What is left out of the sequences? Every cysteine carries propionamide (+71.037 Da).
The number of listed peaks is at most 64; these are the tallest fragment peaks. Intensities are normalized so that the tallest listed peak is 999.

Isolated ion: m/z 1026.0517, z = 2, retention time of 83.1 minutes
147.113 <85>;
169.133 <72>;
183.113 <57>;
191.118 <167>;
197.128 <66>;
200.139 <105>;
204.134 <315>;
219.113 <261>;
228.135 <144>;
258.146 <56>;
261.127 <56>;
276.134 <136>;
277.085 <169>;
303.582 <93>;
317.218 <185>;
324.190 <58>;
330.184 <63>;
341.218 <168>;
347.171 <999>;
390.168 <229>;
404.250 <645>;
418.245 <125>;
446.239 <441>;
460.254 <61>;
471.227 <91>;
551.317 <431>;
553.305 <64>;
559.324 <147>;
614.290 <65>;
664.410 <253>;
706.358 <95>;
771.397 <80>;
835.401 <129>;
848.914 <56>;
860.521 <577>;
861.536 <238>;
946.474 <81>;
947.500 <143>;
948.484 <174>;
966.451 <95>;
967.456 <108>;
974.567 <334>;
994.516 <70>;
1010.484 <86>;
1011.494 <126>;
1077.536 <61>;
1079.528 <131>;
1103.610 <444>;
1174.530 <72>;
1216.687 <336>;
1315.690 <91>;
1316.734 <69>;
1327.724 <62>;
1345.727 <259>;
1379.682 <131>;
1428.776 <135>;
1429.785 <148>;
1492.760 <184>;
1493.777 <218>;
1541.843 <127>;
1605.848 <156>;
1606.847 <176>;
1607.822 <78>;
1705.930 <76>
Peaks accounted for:
- b3, 347.171
- y4, 404.250
- y8, 860.521
- y10, 1103.610
- b4, 446.239
- y5, 551.317
- y11, 1216.687
- y9, 974.567
- y2, 204.134
- b2, 219.113
- y12, 1345.727
- internal LM(ox)E, 390.168
- y3, 317.218
- y13, 1492.760
- y14 isotope, 1606.847
- b8, 948.484
- internal M(ox)E, 277.085
- internal QVL, 341.218
- a2, 191.118
- y14, 1605.848
- y13-CH4SO isotope, 1429.785
- b5, 559.324
- internal QV, 228.135
- internal FQ, 276.134
- y13-CH4SO, 1428.776
- b7, 835.401
- a4, 418.245
- internal QV-CO, 200.139
- b6, 706.358
- y1, 147.113
- b7-CH4SO, 771.397
- internal PV-CO, 169.133
- internal PV, 197.128
- y12-H2O, 1327.724
- b9, 1077.536
- internal SLG, 258.146
- internal LM(ox), 261.127
What it could be:
  AFQVLM(ox)ELENPVLFSLGK | 99%
Chemical formula: C95H151N21O27S | Theoretical neutral mass: 2050.0809 Da | Intensity explained: 75% | Bonds covered: 14 of 17 | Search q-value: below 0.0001 | Source protein: Phospholysine phosphohistidine inorganic pyrophosphate phosphatase (LHPP, Q0VD18) | Protein positions: 138-155 | Organism: Bos taurus | Neutral mass: 2050.089 Da

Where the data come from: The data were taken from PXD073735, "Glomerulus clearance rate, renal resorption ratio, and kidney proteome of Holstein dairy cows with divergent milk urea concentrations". Species sampled: Bos taurus. Sample conditions: strain: German Holstein; material: kidney cortex and medulla; medium: total mixed ration, 15% crude protein. Proteins were subjected to digestion with trypsin. Mass spectrometer: Q Exactive HF.